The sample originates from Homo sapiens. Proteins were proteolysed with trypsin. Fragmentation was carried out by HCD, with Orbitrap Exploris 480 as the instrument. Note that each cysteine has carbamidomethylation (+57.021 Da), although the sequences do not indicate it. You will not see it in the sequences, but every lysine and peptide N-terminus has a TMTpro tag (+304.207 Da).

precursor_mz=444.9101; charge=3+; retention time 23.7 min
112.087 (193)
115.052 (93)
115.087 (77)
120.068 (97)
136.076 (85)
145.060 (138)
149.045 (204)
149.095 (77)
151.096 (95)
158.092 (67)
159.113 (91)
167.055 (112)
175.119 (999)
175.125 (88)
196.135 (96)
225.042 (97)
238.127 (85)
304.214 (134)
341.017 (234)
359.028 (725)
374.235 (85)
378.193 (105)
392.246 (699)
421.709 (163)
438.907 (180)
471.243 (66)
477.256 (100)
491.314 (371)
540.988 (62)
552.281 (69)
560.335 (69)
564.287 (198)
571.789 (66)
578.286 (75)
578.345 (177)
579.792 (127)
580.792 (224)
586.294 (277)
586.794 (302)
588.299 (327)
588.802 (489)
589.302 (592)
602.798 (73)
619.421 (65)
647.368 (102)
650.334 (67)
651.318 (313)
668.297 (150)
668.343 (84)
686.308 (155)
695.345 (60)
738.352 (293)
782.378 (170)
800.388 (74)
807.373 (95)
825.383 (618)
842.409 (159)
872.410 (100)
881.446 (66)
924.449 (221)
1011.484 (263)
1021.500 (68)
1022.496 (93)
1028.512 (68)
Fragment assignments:
* 175.119 = y(1)
* 392.246 = b(1)
* 825.383 = y(7)-NH3
* 491.314 = b(2)
* 651.318 = y(5)-NH3
* 738.352 = y(6)-NH3
* 924.449 = y(8)-NH3
* 564.287 = y(4)-NH3
* 112.087 = R-NH3 immonium
* 438.907 = parent-H2O^3
* 578.345 = b(3)
* 421.709 = y(7)^2
* 842.409 = y(7)
* 378.193 = y(6)^2
* 647.368 = b(4)-H2O
* 477.256 = y(3)-NH3
* 136.076 = Y immonium
* 668.343 = y(5)
* 560.335 = b(3)-H2O
* 158.092 = y(1)-NH3
* 650.334 = y(5)-H2O
* 471.243 = y(8)^2
Peptide call: SVSSSSYRR - 0.99
Modified residues: only the fixed ones; Formula: C49[13C]7H94N16[15N]2O19; Mass error: -2.5 ppm; Bond coverage: 5 of 8; From protein: Vimentin (VIM, P08670); Location: 5-13; Protein's organism: Homo sapiens; Order taken from the database: S5-R8